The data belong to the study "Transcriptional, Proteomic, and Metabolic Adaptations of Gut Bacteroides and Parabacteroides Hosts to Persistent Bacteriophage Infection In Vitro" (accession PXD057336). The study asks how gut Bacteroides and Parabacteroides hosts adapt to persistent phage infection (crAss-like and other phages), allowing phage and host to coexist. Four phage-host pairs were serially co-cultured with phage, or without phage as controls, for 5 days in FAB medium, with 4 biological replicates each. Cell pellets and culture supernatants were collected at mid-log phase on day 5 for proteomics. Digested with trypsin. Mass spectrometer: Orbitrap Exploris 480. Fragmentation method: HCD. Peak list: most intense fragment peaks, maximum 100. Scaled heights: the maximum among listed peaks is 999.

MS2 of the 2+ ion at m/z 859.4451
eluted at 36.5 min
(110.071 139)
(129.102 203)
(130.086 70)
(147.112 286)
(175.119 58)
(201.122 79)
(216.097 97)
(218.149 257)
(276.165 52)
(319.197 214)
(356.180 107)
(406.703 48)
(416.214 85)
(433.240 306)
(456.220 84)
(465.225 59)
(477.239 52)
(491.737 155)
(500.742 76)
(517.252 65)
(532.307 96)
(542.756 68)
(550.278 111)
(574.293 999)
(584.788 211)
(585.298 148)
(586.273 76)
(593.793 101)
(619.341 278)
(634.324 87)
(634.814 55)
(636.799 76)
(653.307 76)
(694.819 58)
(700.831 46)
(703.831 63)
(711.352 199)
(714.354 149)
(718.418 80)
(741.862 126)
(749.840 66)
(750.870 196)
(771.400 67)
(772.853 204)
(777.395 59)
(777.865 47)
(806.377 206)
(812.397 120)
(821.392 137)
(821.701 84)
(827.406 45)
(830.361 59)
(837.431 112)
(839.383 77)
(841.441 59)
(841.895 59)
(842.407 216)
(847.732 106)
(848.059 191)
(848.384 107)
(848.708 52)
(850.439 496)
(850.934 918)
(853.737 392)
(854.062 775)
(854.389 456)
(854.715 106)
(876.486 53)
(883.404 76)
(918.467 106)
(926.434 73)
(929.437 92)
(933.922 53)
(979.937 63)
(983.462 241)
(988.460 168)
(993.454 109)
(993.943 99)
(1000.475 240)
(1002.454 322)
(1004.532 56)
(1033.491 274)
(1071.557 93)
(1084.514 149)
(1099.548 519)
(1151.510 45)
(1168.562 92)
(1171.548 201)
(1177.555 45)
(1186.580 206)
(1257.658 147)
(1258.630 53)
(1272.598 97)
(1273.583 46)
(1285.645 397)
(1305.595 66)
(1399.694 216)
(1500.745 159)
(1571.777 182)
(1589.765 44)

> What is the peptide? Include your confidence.
RTANAAEQSAVSVNTAK [very strong]

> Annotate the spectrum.
147.112 (y1+) | 218.149 (y2+) | 319.197 (y3+) | 433.240 (y4+) | 532.307 (y5+) | 619.341 (y6+) | 718.418 (y7+) | 876.486 (y9+) | 1004.532 (y10+) | 714.354 (b7+) | 842.407 (b8+) | 929.437 (b9+) | 465.225 (b9++) | 1000.475 (b10+) | 500.742 (b10++) | 1099.548 (b11+) | 550.278 (b11++) | 1186.580 (b12+) | 593.793 (b12++) | 1285.645 (b13+) | 1399.694 (b14+) | 1500.745 (b15+) | 750.870 (b15++) | 1571.777 (b16+) | 129.102 (y1-H2O+) | 130.086 (y1-NH3+) | 201.122 (y2-NH3+) | 416.214 (y4-NH3+) | 1257.658 (y13-H2O+) | 1258.630 (y13-NH3+) | 456.220 (b9-H2O++) | 983.462 (b10-NH3+) | 491.737 (b10-H2O++) | 1168.562 (b12-H2O+) | 584.788 (b12-H2O++) | 634.324 (b13-H2O++) | 634.814 (b13-NH3++) | 741.862 (b15-H2O++) | 777.395 (b16-H2O++) | 1071.557 (a11+) | 850.439 (p-H2O++) | 850.934 (p-NH3++) | 216.097 (internal QS)